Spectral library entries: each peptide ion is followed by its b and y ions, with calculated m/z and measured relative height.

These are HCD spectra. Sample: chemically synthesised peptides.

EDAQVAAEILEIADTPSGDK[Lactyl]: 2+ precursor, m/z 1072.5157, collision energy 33
245.077	76	b2
316.114	71	b3
444.173	90	b4
543.241	46	b5
575.267	50	y5
614.278	49	b6
814.358	43	b8
862.379	23	y8
975.463	21	y9
1104.505	100	y10
1217.590	97	y11
1330.674	77	y12
1459.716	50	y13
1530.753	67	y14
1601.791	82	y15

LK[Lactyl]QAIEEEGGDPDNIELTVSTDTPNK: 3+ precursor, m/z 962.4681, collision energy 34
147.113	33	y1
261.156	13	y2
314.207	45	b2
358.208	67	y3
442.266	30	b3
459.256	30	y4
513.303	51	b4
574.283	11	y5
626.387	21	b5
675.331	24	y6
755.430	21	b6
762.363	78	y7
841.399	8	b15²⁺
861.431	43	y8
884.472	11	b7
962.463	100	b17²⁺
1013.515	8	b8
1075.563	37	y10
1156.561	8	b21²⁺
1204.606	58	y11
1222.569	7	y23²⁺
1242.585	14	b11
1317.690	11	y12

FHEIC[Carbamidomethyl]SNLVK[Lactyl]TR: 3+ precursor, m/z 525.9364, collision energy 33
175.119	31	y1
238.645	3	y3²⁺
276.167	15	y2
285.135	19	b2
288.179	5	y4²⁺
344.721	1	y5²⁺
414.177	28	b3
476.283	100	y3
527.261	21	b4
575.351	79	y4
688.435	25	y5
802.478	8	y6
889.510	3	y7

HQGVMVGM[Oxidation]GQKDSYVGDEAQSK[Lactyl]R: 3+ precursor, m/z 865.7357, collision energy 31
175.119	35	y1
266.125	100	b2
295.666	3	y4²⁺
323.146	8	b3
331.185	5	y5²⁺
355.176	7	b7²⁺
375.235	10	y2
422.215	24	b4
453.220	1	y7²⁺
462.267	8	y3
531.265	7	y9²⁺
553.255	30	b5
590.326	16	y4
642.795	6	b12²⁺
652.324	23	b6
656.312	10	y11²⁺
661.363	10	y5
686.311	11	b13²⁺
709.345	8	b7
767.842	5	b14²⁺
777.873	3	y13²⁺
790.405	33	y6
856.380	24	b8
870.413	13	y15²⁺
905.432	8	y7
913.402	5	b9
943.931	9	y16²⁺
962.454	90	y8
972.442	18	y17²⁺
1041.460	4	b10
1061.522	29	y9
1067.470	2	b20²⁺
1087.496	4	y19²⁺
1165.541	30	y21²⁺
1169.555	1	b11
1224.585	18	y10
1229.570	6	y22²⁺
1284.582	1	b12
1311.618	15	y11
1426.645	11	y12
1554.739	1	y13
1943.876	1	y17

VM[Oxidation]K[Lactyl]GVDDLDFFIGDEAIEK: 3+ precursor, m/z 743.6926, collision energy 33
147.113	13	y1
247.111	5	b2
276.155	16	y2
389.239	11	y3
417.189	3	b7²⁺
437.729	3	y8²⁺
447.227	17	b3
460.277	11	y4
473.731	4	b8²⁺
504.249	12	b4
531.245	4	b9²⁺
589.319	12	y5
603.317	19	b5
704.346	9	y6
718.344	9	b6
761.368	100	y7
763.366	4	b13²⁺
833.371	33	b7
874.452	80	y8
946.455	6	b8
1021.520	25	y9
1061.482	40	b9
1168.589	6	y10
1208.550	9	b10
1283.615	4	y11

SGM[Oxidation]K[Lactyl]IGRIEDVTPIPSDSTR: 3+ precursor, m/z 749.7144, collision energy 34
175.119	38	y1
292.096	5	b3
331.659	22	y6²⁺
331.663	22	b6²⁺
363.199	53	y3
409.713	4	b7²⁺
478.226	22	y4
492.212	7	b4
565.258	8	y5
588.290	20	b10²⁺
662.310	100	y6
662.318	100	b6
821.923	6	y15²⁺
872.447	89	y8
931.503	8	b8
973.495	13	y9
1060.546	5	b9
1175.573	20	b10
1274.641	9	b11
1375.689	15	b12

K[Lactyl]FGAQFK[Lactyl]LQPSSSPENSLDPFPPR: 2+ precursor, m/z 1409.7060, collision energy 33
175.119	12	y1
272.172	20	y2
348.192	18	b2
369.224	17	y3
405.213	11	b3
476.250	14	b4
604.309	13	b5
613.346	100	y5
951.493	10	b7
1268.627	11	y11
1529.723	8	y14
1626.776	48	y15

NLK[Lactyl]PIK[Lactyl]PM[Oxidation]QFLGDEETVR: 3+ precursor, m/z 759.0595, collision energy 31
175.119	55	y1
228.134	16	b2
274.187	5	y2
375.235	13	y3
403.188	1	y7²⁺
419.755	3	b6²⁺
428.250	100	b3
459.730	4	y8²⁺
468.282	20	b7²⁺
504.278	4	y4
525.303	7	b4
533.264	100	y9²⁺
597.293	7	y10²⁺
633.320	22	y5
638.387	4	b5
719.338	17	y12²⁺
748.347	12	y6
805.369	95	y7
838.503	21	b6
886.450	1	b14²⁺
918.453	47	y8
924.464	13	y15²⁺
1024.522	2	y16²⁺
1065.521	31	y9
1082.591	1	b8
1193.580	8	y10
1210.650	1	b9
1340.615	2	y11
1437.668	18	y12
1637.784	1	y13